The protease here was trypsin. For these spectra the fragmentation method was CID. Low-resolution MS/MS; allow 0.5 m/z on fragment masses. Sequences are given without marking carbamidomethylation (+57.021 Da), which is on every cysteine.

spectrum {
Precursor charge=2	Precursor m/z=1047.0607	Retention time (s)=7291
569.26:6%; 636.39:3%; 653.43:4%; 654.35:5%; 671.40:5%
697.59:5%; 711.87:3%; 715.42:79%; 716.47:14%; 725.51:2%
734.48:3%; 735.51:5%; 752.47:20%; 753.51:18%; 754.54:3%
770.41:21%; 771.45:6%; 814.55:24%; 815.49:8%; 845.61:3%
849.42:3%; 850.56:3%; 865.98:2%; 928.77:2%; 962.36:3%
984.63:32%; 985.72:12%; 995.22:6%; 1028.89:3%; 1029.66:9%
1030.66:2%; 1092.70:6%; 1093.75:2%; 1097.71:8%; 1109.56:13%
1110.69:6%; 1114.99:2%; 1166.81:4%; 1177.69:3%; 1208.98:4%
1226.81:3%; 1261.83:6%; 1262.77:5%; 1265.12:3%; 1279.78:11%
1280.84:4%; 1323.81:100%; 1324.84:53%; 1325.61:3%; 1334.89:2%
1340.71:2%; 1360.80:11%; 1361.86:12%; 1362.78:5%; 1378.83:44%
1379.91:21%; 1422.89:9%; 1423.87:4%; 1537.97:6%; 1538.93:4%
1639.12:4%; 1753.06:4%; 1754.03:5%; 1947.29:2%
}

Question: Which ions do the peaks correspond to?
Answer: y7 715.42, y8 +V 814.55, y10 +GI 984.63, y11 +I 1097.71, y12 +E 1226.81, y13 +P 1323.81, y14 +V 1422.89, y15 +D 1537.97, y17 +NT 1753.06, b7 671.40, b8 +V 770.41, b11 +PEI 1109.56, b12 +G 1166.81, b13 +I 1279.78, b14 +V 1378.83, b7-H2O 653.43, b7-NH3 654.35, b8-H2O 752.47, b9-H2O 849.42, b11-NH3 1092.70, b13-H2O 1261.83, b14-H2O 1360.80, b14-NH3 1361.86, y7 M+1 716.47, b8 M+1 771.45, y8 M+1 815.49, y10 M+1 985.72, b11-NH3 M+1 1093.75, b11 M+1 1110.69, b13 M+1 1280.84, y13 M+1 1324.84, b14-NH3 M+1 1362.78, b14 M+1 1379.91, y14 M+1 1423.87, y15 M+1 1538.93, y17 M+1 1754.03

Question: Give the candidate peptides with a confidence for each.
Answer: GLAVNTDVPEIGIVPGELGDK [0.99]

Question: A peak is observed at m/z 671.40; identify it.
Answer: The signal at m/z 671.40 is annotated b7: the first 7 residues (GLAVNTD), charge 1+.